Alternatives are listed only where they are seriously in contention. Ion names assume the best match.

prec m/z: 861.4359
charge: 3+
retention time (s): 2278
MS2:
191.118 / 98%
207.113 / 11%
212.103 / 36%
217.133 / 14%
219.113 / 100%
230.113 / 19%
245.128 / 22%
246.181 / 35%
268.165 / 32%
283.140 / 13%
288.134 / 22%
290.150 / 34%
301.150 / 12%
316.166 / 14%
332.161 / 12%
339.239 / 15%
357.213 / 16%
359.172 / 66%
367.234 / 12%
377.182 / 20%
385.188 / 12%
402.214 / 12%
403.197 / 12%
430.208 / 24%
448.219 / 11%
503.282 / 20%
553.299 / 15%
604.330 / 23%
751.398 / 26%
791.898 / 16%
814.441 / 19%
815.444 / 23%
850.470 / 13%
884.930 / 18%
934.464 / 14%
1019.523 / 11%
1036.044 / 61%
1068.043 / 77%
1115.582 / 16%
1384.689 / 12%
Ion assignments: a2 191.118, internal ASA-H2O 212.103, b2 219.113, internal ASA 230.113, y2 246.181, internal PGL 268.165, b3 290.150, y3-H2O 357.213, b4-H2O 359.172, internal PGLV 367.234, b4 377.182, b5-H2O 430.208, b5 448.219, y5 503.282, internal PGLVAD 553.299, y6 604.330, y7 751.398, y15^2 791.898, b9 814.441, y8 850.470, y17^2 884.930, y18^2 934.464, y20^2 1019.523, y21-CH4SO^2 1036.044, y21^2 1068.043
Best hit: AFASAPGLVADGRDM[+15.9949]GTVVFTGAEVK, firm, 99%
Modified residues: oxidation on M15 | Backbone bonds with an ion: 13 of 25 | Protein match: Cytidylate kinase (cmk, B6EIX9) | Protein's organism: Aliivibrio salmonicida | Measured neutral mass: 2581.286 Da | Order not shown by the fragments: A1-F2, G7-L8, A10-D11, G12-V18, G22-E24, V25-K26

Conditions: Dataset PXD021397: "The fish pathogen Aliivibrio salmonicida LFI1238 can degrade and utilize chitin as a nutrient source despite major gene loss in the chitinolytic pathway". Sample source (organism): Aliivibrio salmonicida LFI1238. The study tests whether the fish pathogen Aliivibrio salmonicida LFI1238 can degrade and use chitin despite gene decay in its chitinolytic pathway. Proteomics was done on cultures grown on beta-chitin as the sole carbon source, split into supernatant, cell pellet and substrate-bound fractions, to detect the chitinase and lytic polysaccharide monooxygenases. Recorded for this sample: strain: LFI1238; medium: minimal medium with 1% beta-chitin as sole carbon source; time: mid-exponential phase. Proteolytic enzyme: trypsin. How were the spectra acquired? On Q Exactive, using HCD.